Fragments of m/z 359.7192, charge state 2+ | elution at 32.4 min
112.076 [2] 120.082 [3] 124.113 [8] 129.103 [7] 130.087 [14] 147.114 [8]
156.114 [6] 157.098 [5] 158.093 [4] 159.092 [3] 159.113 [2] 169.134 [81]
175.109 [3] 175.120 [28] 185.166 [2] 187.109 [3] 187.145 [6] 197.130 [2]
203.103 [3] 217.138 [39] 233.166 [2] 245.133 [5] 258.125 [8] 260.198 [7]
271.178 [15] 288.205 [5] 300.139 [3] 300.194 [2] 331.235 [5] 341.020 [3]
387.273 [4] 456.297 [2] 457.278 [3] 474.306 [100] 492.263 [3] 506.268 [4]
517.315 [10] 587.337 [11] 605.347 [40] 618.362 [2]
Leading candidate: IMSVIR - 99%
Chemical formula: C31H59N9O8S
Precursor mass error: +4.3 ppm
Matched intensity: 57%
Bond coverage: 5 of 5
Organism: Homo sapiens
Stretches of unproven order: none
Fragment ions:
112.076 [2][none] 120.082 [3][none] 124.113 [8][none] 129.103 [7][none] 130.087 [14][none] 147.114 [8][none]
156.114 [6][none] 157.098 [5][none] 158.093 [4][y1-NH3] 159.092 [3][none] 159.113 [2][int. SV-CO] 169.134 [81][none]
175.109 [3][none] 175.120 [28][y1] 185.166 [2][none] 187.109 [3][int. SV] 187.145 [6][none] 197.130 [2][none]
203.103 [3][none] 217.138 [39][a2] 233.166 [2][none] 245.133 [5][b2] 258.125 [8][none] 260.198 [7][none]
271.178 [15][y2-NH3] 288.205 [5][y2] 300.139 [3][none] 300.194 [2][int. SVI] 331.235 [5][none] 341.020 [3][none]
387.273 [4][y3] 456.297 [2][y4-H2O] 457.278 [3][y4-NH3] 474.306 [100][y4] 492.263 [3][none] 506.268 [4][none]
517.315 [10][none] 587.337 [11][y5-H2O] 605.347 [40][y5] 618.362 [2][none]

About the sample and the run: The sample is from Homo sapiens. The peptides come from proteins digested with trypsin. These are HCD spectra.